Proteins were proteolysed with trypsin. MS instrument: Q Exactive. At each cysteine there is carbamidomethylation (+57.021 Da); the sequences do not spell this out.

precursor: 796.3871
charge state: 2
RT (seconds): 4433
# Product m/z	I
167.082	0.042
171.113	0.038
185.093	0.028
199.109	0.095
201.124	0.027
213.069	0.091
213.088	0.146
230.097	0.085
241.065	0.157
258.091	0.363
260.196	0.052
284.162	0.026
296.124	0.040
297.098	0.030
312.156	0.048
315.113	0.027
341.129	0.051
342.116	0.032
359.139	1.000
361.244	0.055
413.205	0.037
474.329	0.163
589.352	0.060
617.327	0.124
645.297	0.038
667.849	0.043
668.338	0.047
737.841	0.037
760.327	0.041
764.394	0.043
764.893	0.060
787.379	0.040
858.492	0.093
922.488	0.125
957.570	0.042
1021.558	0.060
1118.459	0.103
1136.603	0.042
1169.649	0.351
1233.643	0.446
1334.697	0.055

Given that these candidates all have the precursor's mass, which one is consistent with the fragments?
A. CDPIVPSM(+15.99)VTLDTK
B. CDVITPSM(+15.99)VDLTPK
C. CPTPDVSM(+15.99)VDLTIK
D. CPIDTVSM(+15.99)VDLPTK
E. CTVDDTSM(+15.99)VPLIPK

C: CPTPDVSM(+15.99)VDLTIK.

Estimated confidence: 0.99
Ions assigned:
260.196  y2
361.244  y3
474.329  y4
589.352  y5
922.488  y8
1021.558  y9
1136.603  y10
1233.643  y11
617.327  y11(2+)
1334.697  y12
667.849  y12(2+)
258.091  b2
359.139  b3
1118.459  b10
858.492  y8-CH4SO
1169.649  y11-CH4SO
341.129  b3-H2O
230.097  a2
764.394  precursor-CH4SO(2+)
787.379  precursor-H2O(2+)
171.113  internal-PT-CO
185.093  internal-PD-CO
199.109  internal-PT
213.088  internal-PD
312.156  internal-PDV
413.205  internal-TPDV
645.297  internal-PDVSM(+15.99)V
764.893  precursor-CH4SO(2+)+i